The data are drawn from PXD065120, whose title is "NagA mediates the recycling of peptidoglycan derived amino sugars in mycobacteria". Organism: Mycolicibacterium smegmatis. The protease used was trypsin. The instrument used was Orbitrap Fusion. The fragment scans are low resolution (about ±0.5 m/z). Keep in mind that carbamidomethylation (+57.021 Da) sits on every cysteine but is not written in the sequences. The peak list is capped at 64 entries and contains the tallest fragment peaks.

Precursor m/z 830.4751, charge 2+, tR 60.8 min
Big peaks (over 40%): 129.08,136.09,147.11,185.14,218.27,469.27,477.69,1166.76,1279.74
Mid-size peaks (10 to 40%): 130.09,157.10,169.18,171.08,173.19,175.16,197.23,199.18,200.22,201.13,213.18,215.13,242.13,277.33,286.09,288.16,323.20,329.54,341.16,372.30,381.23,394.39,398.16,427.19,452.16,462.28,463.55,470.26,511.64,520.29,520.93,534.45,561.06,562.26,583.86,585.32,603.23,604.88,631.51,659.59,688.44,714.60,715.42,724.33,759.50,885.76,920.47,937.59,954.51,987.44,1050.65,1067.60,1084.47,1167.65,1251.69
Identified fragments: 147.11 = y1 +K, 218.27 = y2 +A, 381.23 = y3 +Y, 724.33 = y12^2, 213.18 = b2 +LV, 954.51 = b8, 477.69 = b8^2, 1067.60 = b9 +L, 534.45 = b9^2, 1166.76 = b10 +V, 583.86 = b10^2, 1279.74 = b11 +L, 129.08 = y1-H2O, 200.22 = y2-H2O, 201.13 = y2-NH3, 688.44 = y6-H2O, 937.59 = b8-NH3, 1050.65 = b9-NH3, 185.14 = a2, 136.09 = Y immonium, 1167.65 = b10 iso1
First choice: LVLQDDRNLVLYAK
Certainty: 98%
Mods: none | Matched intensity: 50% | Bonds covered: 7 of 13 | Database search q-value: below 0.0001 | Organism: Mycolicibacterium smegmatis | Neutral mass: 1658.936 Da | Residues whose order the peaks leave open: L1-V2, L3-N8